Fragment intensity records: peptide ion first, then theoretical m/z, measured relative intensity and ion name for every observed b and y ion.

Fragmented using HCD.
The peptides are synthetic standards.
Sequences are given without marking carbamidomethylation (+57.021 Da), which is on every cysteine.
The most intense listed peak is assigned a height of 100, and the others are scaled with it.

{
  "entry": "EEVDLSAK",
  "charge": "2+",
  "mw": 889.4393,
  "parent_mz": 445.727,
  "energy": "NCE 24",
  "mz": [147.1128, 218.1499, 259.0925, 305.1819, 316.6843, 418.2660, 533.2930, 632.3614, 761.4039],
  "intensity": [7.0, 10.0, 10.0, 45.0, 23.0, 35.0, 100.0, 61.0, 3.0],
  "ann": ["y1", "y2", "b2", "y3", "y6++", "y4", "y5", "y6", "y7"]
}

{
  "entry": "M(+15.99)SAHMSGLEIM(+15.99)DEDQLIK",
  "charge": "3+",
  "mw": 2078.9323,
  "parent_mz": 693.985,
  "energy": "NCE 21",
  "mz": [147.1128, 260.1969, 373.2809, 416.1780, 480.6993, 504.2393, 537.2413, 560.7814, 610.7590, 616.3665, 668.2725, 718.2647, 745.4091, 790.3073, 831.3488, 854.3366, 860.4360, 910.8786, 960.3914, 967.4207, 1007.4714, 1073.4755, 1120.5554],
  "intensity": [37.9, 10.3, 10.3, 10.3, 65.5, 20.7, 48.3, 37.9, 31.0, 6.9, 13.8, 6.9, 10.3, 3.4, 27.6, 10.3, 48.3, 20.7, 100.0, 20.7, 41.4, 27.6, 10.3],
  "ann": ["y1", "y2", "y3", "b8++", "b9++", "y8++", "b10++", "y9++", "b11++", "y5", "b12++", "b7", "y6", "b14++", "b8", "b15++", "y7", "b16++", "b9", "b17++", "y8", "b10", "y9"]
}

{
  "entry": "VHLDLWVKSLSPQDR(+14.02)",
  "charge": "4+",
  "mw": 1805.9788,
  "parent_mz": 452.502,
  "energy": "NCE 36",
  "mz": [189.1346, 237.1346, 265.1401, 304.1616, 350.2187, 382.7081, 432.2201, 465.2456, 472.7616, 529.2729, 539.8058, 578.3297, 616.3049, 729.3890, 764.4090, 816.4210, 863.4774, 1078.6044],
  "intensity": [81.0, 100.0, 68.0, 74.0, 28.0, 2.0, 94.0, 50.0, 4.0, 87.0, 4.0, 41.0, 8.0, 8.0, 56.0, 15.0, 29.0, 2.0],
  "ann": ["y1", "b2", "y4++", "y2", "b3", "b6++", "y3", "b4", "y8++", "y4", "b9++", "b5", "y5", "y6", "b6", "y7", "b7", "b9"]
}

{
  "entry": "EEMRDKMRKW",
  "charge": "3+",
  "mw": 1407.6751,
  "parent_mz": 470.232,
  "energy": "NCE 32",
  "mz": [205.0972, 333.1921, 374.7180, 489.2932, 510.2820, 538.7524, 575.8022, 602.7999, 620.3337, 640.3235, 661.2610, 748.4286, 789.3560, 863.4556],
  "intensity": [12.0, 9.0, 38.0, 15.0, 16.0, 44.0, 82.0, 100.0, 43.0, 47.0, 19.0, 8.0, 5.0, 7.0],
  "ann": ["y1", "y2", "y5++", "y3", "y7++", "b8++", "y8++", "b9++", "y4", "y9++", "b5", "y5", "b6", "y6"]
}